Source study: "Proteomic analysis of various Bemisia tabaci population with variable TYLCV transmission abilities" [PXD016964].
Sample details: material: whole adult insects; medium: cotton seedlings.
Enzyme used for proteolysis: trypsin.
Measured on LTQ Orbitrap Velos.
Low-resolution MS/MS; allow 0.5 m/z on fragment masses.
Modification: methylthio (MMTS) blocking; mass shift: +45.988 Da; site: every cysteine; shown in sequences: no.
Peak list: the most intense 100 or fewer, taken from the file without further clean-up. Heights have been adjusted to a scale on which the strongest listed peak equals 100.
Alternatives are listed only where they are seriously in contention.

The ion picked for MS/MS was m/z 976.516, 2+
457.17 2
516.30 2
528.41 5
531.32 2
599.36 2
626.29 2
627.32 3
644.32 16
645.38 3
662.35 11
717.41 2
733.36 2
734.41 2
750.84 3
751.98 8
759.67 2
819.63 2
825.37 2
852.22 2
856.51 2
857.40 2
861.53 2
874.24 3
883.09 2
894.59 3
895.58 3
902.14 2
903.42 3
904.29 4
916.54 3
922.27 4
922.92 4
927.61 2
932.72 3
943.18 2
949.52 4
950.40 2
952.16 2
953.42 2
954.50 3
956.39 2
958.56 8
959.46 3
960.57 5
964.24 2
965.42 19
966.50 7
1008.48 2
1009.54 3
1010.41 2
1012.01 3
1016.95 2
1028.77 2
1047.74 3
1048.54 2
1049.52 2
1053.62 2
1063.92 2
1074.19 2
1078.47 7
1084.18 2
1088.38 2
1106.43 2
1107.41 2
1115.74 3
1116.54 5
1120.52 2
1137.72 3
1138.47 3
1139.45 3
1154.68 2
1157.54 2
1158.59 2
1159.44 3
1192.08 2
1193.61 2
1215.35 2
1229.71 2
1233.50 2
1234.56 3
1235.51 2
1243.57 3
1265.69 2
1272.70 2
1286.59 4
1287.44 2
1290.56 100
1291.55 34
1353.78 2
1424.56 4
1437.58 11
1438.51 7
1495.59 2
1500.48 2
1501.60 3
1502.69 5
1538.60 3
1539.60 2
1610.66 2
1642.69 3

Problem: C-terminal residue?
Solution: It is lysine (K).

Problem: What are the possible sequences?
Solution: IGDQTFPDLPNLIAFYK - 99%

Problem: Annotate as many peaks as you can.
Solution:
- 644.32: b6-H2O
- 645.38: b6-H2O isotope
- 662.35: b6
- 874.24: b8
- 965.42: y8
- 966.50: y8 isotope
- 1078.47: y9
- 1193.61: y10
- 1290.56: y11
- 1291.55: y11 isotope
- 1424.56: b13
- 1437.58: y12
- 1438.51: y12 isotope
- 1495.59: b14
- 1538.60: y13
- 1539.60: y13 isotope
- 1642.69: b15

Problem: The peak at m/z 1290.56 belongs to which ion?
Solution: Identity of m/z 1290.56: y11 - the last 11 residues (PDLPNLIAFYK), charge 1+.

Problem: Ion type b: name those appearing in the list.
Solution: b6, b8, b13, b14 and b15.

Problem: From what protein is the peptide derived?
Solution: Adapter molecule Crk (BEMITA_LOCUS2092, A0A9P0A3D9), residues 76 to 92.

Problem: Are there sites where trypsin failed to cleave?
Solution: Missed sites: 0.